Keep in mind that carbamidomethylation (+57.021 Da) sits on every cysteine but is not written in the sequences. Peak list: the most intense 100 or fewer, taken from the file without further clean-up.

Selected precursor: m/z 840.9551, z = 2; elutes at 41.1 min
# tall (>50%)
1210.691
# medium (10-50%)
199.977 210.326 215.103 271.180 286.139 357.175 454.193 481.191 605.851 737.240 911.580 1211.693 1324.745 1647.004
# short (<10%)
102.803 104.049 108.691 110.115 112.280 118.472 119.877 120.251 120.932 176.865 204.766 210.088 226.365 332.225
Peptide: VDAANPSDLWRPVIK
Reliability: good, 90%
Chemical formula: C76H121N21O22 | Calculated monoisotopic mass: 1679.8995 Da | Error: -2.3 ppm | Share of listed intensity explained: 62% | Cleavages seen: 5 of 14 | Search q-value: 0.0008 | Observed mass: 1679.896 Da | Residues the ladder does not order: V1-D2, P6-D8, L9-K15
Fragment assignments:
* 911.580 = y7
* 1210.691 = y10
* 605.851 = y10²⁺
* 1324.745 = y11
* 215.103 = b2
* 286.139 = b3
* 357.175 = b4
* 454.193 = b5-NH3
* 1211.693 = y10 13C

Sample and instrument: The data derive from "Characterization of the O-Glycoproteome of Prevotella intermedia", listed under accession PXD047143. Origin (species): Prevotella intermedia ATCC 25611 = DSM 20706. Conditions of this sample: strain: ATCC 25611. The protease here was trypsin. The peptides were measured on Orbitrap Fusion Lumos.